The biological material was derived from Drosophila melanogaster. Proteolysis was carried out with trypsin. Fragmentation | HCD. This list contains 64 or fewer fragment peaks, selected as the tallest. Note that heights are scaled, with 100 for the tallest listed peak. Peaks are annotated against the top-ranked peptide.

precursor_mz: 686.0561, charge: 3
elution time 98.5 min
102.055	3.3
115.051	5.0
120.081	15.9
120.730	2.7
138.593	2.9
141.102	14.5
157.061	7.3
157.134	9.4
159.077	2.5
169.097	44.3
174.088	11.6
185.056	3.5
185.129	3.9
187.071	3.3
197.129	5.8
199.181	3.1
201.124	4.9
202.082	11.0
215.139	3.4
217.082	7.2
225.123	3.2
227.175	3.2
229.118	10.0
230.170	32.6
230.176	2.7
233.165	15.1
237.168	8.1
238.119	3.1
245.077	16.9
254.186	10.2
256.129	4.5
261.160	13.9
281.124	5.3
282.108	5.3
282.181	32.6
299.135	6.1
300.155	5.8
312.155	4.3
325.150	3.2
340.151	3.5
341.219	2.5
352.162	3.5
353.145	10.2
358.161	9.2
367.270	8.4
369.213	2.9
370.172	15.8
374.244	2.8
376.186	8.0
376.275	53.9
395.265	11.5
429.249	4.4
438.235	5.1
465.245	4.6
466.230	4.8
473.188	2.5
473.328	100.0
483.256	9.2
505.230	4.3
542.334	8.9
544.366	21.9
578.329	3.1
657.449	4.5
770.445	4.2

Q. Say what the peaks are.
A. y1 = 376.275 | y2 = 473.328 | y2^2+ = 237.168 | y3 = 544.366 | y4 = 657.449 | b2 = 202.082 | b3 = 299.135 | b4 = 370.172 | b5 = 483.256 | b2-NH3 = 185.056 | b3-H2O = 281.124 | b3-NH3 = 282.108 | b4-H2O = 352.162 | b4-NH3 = 353.145 | b5-H2O = 465.245 | b5-NH3 = 466.230 | b6-H2O = 578.329 | a2 = 174.088 | internal-PA-CO = 141.102 | internal-AI-CO = 157.134 | internal-DA-CO = 159.077 | internal-PA = 169.097 | internal-AI = 185.129 | internal-DA = 187.071 | internal-II-CO = 199.181 | internal-ID-CO = 201.124 | internal-DE-CO = 217.082 | internal-II = 227.175 | internal-ID = 229.118 | internal-IF-CO = 233.165 | internal-SPA-H2O = 238.119 | internal-DE = 245.077 | internal-SPA = 256.129 | internal-IF = 261.160 | internal-PAI = 282.181 | internal-IDA = 300.155 | internal-IDE-H2O = 340.151 | internal-IDE = 358.161 | internal-SPAI = 369.213 | internal-IIF = 374.244 | internal-FID = 376.186 | internal-PAII = 395.265 | internal-DEID = 473.188 | internal-FIDE = 505.230 | internal-PAIIF = 542.334 | immonium E = 102.055 | immonium F = 120.081 | whole tag = 230.170

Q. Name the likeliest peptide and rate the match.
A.
  NSPAIIFIDEIDAIAPK[TMT6plex] | 99%

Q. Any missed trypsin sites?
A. None.

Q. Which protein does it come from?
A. Transitional endoplasmic reticulum ATPase TER94 (TER94, Q7KN62), residues 293 to 309; it is shared, with other genes numbering 1.

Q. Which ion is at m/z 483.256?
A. The peak at m/z 483.256 is the ion b5, which here means the first 5 residues (NSPAI), charge 1+.

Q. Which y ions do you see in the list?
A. y1, y2, y3 and y4.